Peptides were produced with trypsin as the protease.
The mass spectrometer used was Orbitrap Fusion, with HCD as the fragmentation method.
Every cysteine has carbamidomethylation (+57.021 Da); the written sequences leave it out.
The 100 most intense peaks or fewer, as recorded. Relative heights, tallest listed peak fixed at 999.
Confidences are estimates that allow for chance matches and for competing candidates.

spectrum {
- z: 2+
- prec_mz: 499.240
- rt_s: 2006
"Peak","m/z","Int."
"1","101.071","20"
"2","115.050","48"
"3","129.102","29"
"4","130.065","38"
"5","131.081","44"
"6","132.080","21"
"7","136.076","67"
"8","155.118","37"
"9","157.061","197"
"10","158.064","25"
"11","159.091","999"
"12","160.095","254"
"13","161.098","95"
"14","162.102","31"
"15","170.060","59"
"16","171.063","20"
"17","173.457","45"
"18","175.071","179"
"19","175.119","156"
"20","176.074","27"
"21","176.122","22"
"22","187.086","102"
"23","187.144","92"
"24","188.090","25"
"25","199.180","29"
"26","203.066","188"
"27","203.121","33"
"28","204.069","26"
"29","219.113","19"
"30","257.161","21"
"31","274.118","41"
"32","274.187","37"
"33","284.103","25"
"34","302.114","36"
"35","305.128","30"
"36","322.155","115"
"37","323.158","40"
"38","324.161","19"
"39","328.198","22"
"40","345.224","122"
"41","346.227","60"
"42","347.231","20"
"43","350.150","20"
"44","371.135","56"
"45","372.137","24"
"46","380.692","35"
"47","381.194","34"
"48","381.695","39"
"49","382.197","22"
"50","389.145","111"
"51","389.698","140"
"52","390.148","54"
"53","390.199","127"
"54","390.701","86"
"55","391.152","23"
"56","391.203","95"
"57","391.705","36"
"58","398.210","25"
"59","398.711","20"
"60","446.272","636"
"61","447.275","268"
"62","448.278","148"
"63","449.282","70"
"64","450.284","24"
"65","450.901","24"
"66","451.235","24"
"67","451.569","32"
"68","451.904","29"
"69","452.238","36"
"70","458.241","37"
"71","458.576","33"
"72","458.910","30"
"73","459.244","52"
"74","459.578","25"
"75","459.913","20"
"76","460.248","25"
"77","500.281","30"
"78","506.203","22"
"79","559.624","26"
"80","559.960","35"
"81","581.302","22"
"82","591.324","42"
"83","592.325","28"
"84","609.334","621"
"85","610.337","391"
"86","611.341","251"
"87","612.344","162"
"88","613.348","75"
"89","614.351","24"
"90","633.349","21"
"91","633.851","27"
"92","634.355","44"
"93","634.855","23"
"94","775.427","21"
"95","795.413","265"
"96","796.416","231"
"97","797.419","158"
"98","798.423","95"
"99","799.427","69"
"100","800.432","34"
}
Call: SDWYTAVR (confidence 0.99)
Modifications: none | Calculated mass: 996.4665 Da | Intensity explained: 75% | Backbone bonds with an ion: 6 of 7 | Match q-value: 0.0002
What each peak is: y1 (175.12) | y2 (274.19) | y3 (345.22) | y4 (446.27) | y5 (609.33) | y6 (795.41) | y6(2+) (398.21) | b2 (203.07) | b3 (389.15) | y2-NH3 (257.16) | y3-NH3 (328.20) | y5-H2O (591.32) | y6-NH3(2+) (389.70) | b3-H2O (371.14) | a2 (175.07) | internal DW-CO (274.12) | internal DW (302.11) | internal WY-CO (322.16) | internal WY (350.15) | imm. Y (136.08) | imm. W (159.09) | imm. W M+1 (160.10) | a2 M+1 (176.07) | y1 M+1 (176.12) | b2 M+1 (204.07) | internal WY-CO M+1 (323.16) | internal WY-CO M+2 (324.16) | y3 M+1 (346.23) | y3 M+2 (347.23) | b3-H2O M+1 (372.14) | b3 M+1 (390.15) | y6-NH3(2+) M+1 (390.20) | y6-NH3(2+) M+2 (390.70) | b3 M+2 (391.15) | y6(2+) M+1 (398.71) | y4 M+1 (447.28) | y4 M+2 (448.28) | y4 M+3 (449.28) | y5-H2O M+1 (592.33) | y5 M+1 (610.34) | y5 M+2 (611.34) | y5 M+3 (612.34) | y6 M+1 (796.42) | y6 M+2 (797.42) | y6 M+3 (798.42)